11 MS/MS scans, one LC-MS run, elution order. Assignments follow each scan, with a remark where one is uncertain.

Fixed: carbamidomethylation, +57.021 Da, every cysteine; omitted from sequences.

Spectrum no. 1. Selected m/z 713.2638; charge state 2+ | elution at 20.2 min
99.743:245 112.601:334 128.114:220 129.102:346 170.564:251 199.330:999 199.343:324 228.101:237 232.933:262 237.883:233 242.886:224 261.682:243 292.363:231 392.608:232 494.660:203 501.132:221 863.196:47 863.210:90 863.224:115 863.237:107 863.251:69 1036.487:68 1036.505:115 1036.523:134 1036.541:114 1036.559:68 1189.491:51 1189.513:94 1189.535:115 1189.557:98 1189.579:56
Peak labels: no ion series assigned
Best hit: unassigned

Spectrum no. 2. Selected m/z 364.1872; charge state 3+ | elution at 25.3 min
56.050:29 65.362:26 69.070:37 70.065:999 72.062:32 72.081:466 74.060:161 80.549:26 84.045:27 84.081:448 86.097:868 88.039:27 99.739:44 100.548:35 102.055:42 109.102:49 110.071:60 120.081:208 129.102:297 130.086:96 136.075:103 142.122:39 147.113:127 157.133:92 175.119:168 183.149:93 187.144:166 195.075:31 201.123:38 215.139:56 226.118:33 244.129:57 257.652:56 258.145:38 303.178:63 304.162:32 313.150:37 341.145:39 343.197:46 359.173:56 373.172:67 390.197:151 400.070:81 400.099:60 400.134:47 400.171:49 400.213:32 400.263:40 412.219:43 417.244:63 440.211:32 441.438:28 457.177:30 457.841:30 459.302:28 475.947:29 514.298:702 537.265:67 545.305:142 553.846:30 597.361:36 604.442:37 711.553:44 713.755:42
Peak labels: {"y1": 147.113, "y1 2+": 74.060, "y3": 390.197, "y4": 537.265, "b3": 343.197, "y1-H2O": 129.102, "y1-NH3": 130.086, "y2-H2O": 258.145, "y3-NH3": 373.172, "b4-NH3": 440.211, "internal NPF": 359.173, "imm(P)": 70.065, "imm(V)": 72.081, "imm(E-H2O)": 84.045, "imm(K-NH3)": 84.081, "imm(D)": 88.039, "imm(E)": 102.055, "imm(F)": 120.081}
Best hit: VKDNPFNEK
Probability correct: 35%

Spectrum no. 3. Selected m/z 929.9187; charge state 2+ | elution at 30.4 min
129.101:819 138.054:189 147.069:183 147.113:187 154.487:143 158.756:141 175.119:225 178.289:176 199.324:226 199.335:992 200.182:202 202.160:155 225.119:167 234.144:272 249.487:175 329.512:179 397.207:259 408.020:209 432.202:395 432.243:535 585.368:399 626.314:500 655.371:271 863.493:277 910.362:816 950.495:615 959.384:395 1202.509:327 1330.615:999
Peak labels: no ion series assigned
Best hit: none found

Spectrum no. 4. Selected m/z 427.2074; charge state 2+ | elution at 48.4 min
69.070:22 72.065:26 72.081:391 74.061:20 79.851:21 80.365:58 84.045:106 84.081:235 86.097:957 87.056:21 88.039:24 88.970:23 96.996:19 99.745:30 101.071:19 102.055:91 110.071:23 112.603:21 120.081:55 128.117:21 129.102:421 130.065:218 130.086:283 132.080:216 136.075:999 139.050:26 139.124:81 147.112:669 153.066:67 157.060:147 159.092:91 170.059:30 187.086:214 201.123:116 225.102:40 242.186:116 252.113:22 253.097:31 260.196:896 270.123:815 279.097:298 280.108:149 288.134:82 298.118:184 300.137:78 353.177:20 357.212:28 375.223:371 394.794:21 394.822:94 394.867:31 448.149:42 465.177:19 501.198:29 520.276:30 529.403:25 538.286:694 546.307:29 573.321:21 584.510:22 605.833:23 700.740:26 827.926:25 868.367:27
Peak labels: no ion series assigned
Best hit: not identified

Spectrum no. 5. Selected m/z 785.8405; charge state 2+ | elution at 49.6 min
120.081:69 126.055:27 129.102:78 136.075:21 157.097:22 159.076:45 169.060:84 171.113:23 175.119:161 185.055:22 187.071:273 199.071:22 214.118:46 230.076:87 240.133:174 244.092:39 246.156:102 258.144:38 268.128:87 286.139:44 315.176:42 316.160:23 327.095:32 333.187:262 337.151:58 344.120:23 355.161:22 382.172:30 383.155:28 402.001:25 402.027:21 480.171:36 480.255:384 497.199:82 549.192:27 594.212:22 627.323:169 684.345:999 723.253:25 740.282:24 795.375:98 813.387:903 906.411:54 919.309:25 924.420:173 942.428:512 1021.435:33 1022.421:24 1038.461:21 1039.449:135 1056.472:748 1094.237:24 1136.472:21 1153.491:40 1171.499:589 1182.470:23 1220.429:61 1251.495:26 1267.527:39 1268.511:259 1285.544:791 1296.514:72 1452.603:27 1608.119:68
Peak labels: no ion series assigned
Best hit: no confident match

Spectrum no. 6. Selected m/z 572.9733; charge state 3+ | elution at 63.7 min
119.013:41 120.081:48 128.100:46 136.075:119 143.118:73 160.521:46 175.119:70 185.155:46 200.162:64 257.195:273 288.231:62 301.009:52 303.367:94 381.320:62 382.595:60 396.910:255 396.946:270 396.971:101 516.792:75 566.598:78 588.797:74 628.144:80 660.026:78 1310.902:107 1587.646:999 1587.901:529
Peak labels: no ion series assigned
Best hit: no reliable match

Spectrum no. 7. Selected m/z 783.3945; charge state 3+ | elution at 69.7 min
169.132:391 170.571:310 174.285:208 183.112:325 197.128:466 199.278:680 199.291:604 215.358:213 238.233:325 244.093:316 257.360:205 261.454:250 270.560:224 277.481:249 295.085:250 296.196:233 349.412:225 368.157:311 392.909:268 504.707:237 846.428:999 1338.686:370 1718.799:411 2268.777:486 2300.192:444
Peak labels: no ion series assigned
Best hit: none found

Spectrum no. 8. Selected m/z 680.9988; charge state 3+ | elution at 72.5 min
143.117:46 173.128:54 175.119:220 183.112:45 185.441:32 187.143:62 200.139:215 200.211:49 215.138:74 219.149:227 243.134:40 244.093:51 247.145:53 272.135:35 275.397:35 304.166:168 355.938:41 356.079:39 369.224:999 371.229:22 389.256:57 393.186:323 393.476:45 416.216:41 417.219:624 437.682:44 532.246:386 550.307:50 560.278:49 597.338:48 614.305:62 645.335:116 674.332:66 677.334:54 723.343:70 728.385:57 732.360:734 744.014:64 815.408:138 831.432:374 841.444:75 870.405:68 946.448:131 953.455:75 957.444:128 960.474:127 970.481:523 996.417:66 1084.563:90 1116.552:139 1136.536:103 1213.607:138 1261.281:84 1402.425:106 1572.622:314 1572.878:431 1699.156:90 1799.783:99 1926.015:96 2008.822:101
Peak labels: no ion series assigned
Best hit: unassigned
Seems to contain ions of: KLEQDINELEVSLDGANR [z=3] - y1 175.119, b3 371.229, y4 417.219, y5 532.246, y6 645.335, y7 732.360, y8 831.432, b7 841.444, y9 960.474, b8 970.481

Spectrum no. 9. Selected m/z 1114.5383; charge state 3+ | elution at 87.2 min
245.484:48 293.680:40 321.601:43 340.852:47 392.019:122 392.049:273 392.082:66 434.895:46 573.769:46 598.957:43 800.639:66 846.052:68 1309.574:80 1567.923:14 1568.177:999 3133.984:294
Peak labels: no ion series assigned
Best hit: unidentified

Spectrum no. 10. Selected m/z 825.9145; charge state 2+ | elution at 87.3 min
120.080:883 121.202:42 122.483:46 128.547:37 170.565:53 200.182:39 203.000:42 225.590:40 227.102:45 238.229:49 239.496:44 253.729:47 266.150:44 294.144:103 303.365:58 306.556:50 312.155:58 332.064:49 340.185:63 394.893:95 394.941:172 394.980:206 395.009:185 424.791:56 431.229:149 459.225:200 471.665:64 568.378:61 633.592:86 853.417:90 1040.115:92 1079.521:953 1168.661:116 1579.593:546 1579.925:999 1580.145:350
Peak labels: no ion series assigned
Best hit: unassigned

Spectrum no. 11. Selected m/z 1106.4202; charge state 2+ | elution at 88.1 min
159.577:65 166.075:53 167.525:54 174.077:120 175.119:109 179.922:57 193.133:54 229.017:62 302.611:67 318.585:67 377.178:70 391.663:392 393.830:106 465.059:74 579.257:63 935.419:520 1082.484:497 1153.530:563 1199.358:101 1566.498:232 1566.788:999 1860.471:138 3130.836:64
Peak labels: no ion series assigned
Best hit: none found

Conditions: The material is from Schistosoma mansoni. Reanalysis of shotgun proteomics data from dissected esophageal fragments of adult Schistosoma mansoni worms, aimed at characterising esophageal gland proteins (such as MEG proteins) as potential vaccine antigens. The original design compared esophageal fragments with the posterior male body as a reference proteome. Sample conditions: material: esophageal fragment of adult worm; time: adult, 45 days after mouse infection. Digestion of the proteins employed trypsin. Measurements were performed with Q Exactive HF as the instrument.